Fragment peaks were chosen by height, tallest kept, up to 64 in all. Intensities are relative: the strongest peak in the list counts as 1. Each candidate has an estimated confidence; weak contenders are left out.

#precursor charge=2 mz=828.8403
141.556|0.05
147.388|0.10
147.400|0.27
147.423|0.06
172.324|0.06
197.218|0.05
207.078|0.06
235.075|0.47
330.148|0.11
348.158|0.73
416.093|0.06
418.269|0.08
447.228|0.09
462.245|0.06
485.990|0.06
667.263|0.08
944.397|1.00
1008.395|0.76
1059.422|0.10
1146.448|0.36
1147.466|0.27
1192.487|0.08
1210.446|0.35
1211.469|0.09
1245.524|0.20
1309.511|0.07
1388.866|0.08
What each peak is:
  667.263 y5
  1008.395 y8 +PED
  1210.446 y10 +SD
  1309.511 y11 +V
  235.075 b2 +M[+15.9949]S
  348.158 b3 +L
  447.228 b4 +V
  944.397 y8-CH4SO
  1146.448 y10-CH4SO
  1245.524 y11-CH4SO
  330.148 b3-H2O
  1059.422 b10-H2O
  207.078 a2
Top hit: M[+15.9949]SLVSDPEDSEEM[+15.9949]R (prob. 90%)
Molecular formula: C64H105N17O30S2; Error: +0.3 ppm; Matched intensity: 76%; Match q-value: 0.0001; Order taken from the database: M1-S2, S5-D6, P7-D9, S10-R14

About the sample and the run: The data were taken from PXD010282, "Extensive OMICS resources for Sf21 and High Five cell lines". Species listed for the study: Spodoptera frugiperda and Trichoplusia ni. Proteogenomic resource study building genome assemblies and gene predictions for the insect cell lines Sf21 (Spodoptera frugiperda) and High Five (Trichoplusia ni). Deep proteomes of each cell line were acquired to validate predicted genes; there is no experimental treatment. Sample conditions: strain: High Five; material: cells; extract: tryptic peptides, high pH reversed-phase prefractionated; method: MaxQuant Andromeda peak list, HCD FTMS. The digest was prepared with trypsin. Multiply charged fragments may be listed at their singly charged m/z, since the data were charge-deconvoluted.